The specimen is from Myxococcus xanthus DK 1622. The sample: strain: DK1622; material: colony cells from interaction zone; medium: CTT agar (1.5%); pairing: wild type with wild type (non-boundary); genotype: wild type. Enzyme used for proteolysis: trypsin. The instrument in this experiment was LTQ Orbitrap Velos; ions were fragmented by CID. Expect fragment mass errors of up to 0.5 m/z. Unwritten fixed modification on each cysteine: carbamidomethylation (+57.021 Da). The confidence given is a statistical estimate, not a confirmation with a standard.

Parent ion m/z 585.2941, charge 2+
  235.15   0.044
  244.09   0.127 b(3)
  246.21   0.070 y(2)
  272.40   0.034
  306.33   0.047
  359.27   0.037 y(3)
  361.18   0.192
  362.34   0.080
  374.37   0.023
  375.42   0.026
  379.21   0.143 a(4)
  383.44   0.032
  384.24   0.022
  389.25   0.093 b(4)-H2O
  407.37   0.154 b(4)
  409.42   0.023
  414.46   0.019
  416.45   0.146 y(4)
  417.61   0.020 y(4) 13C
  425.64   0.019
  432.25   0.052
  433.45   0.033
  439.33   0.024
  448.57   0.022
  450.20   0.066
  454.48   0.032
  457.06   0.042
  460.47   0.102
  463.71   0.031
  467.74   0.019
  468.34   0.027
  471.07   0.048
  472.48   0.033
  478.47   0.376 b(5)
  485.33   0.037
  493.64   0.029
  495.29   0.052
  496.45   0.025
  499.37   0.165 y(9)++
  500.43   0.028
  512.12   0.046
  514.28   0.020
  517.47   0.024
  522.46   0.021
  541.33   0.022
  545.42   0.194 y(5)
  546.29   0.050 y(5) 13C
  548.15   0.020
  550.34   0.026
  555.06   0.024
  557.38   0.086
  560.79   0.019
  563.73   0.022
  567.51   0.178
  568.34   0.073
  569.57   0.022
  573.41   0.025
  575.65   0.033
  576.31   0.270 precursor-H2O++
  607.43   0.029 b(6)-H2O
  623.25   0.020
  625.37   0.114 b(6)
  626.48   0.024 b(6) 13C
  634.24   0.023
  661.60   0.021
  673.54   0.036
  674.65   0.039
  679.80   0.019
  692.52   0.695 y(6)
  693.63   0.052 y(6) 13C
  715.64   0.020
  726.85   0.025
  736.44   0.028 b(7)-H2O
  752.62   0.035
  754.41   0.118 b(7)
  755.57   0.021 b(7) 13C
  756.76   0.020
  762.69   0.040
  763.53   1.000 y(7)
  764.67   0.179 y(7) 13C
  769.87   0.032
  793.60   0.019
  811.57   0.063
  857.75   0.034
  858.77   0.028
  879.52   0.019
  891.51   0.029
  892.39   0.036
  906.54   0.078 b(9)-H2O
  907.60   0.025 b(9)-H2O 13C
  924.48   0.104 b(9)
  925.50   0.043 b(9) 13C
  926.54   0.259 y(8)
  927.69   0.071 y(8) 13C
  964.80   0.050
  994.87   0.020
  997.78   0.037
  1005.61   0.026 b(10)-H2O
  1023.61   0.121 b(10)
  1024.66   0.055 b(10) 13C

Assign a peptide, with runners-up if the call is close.
#1 GDAYAFEGLVK: confident, 99%

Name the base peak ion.
m/z 763.53, ion y(7), the last 7 residues (AFEGLVK), charge 1+.